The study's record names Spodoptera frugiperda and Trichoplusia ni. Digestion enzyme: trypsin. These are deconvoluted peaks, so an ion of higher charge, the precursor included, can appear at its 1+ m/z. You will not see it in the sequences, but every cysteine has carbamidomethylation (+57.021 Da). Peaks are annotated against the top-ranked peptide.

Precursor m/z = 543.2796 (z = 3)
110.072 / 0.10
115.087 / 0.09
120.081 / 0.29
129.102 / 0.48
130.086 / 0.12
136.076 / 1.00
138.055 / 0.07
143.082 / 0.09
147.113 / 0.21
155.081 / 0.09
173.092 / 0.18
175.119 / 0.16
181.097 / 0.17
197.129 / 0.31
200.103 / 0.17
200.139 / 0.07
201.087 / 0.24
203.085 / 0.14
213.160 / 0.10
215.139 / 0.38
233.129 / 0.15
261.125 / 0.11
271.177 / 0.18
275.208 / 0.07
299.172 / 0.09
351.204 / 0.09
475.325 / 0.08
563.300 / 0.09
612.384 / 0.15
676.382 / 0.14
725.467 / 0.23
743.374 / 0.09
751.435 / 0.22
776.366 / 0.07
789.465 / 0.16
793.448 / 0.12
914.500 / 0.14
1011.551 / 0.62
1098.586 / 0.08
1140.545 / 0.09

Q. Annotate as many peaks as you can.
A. 120.08: imm F | 129.10: y1-18 | 130.09: y1-17 | 136.08: imm Y | 147.11: y1 | 173.09: int AE-28 | 201.09: int AE | 215.14: a2 | 233.13: int PY-28 | 261.13: int PY | 275.21: y2 | 475.33: y4 | 751.44: y6 | 914.50: y7 | 1011.55: y8 | 1098.59: y9

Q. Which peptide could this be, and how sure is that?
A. ELAESSPYFESLKK (0.99)